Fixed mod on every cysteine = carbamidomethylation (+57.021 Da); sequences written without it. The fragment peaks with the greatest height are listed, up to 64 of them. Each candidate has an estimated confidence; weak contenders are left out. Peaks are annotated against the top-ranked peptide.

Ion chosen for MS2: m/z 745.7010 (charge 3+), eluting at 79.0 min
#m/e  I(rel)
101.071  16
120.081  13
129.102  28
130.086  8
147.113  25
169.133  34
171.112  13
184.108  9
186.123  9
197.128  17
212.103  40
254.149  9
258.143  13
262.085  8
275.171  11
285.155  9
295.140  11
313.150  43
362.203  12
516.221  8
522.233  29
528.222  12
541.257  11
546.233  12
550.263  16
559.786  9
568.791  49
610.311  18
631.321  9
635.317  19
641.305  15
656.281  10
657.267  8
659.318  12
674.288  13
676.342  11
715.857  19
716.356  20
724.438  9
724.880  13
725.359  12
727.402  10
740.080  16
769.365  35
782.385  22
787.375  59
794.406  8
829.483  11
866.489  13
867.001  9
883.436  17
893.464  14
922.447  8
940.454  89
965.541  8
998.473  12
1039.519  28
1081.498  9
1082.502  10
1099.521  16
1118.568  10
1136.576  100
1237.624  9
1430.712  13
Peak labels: y1 +K (147.113); y2 +Q (275.171); y3 +S (362.203); y4 +C (522.233); y5 +I (635.317); y6 +F (782.385); y7 +T (883.436); y8 +G (940.454); y9 +V (1039.519); y10 +P (1136.576); y10^2+ (568.791); y11 +T (1237.624); y12^2+ +N (676.342); b2 +IG (171.112); b6 (546.233); b7 +L (659.318); b8 +Q (787.375); b10 +PN (998.473); b11 +T (1099.521); y1-18 (129.102); y1-17 (130.086); y2-17 (258.143); y8-18 (922.447); y10-18 (1118.568); y10-18^2+ (559.786); y11-18^2+ (610.311); y13-18 (1430.712); y13-18^2+ (715.857); y13-17^2+ (716.356); b3-18 (254.149); b6-18 (528.222); b7-18 (641.305); b8-18 (769.365); b11-18 (1081.498); a7 (631.321); PV-28 internal (169.133); PN-28 internal (184.108); PV internal (197.128); PN internal (212.103); TC internal (262.085); PNT-18 internal (295.140); PNT internal (313.150); imm(Q) (101.071); imm(F) (120.081); b11-18 13C (1082.502)
Best hit: IGTCGGLQPNTPVGTFICSQK
Probability correct: 0.99
Formula: C95H155N27O31S2
Monoisotopic mass: 2234.0824 Da
Precursor error: -0.5 ppm
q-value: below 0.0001
Observed mass: 2234.081 Da
Residues the ladder does not order: I1-G2, T3-G6

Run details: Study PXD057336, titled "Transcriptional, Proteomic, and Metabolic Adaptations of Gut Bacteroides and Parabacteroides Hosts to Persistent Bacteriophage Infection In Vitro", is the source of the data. Cleavage enzyme: trypsin. Tandem mass spectra were obtained on Orbitrap Exploris 480 by means of HCD fragmentation.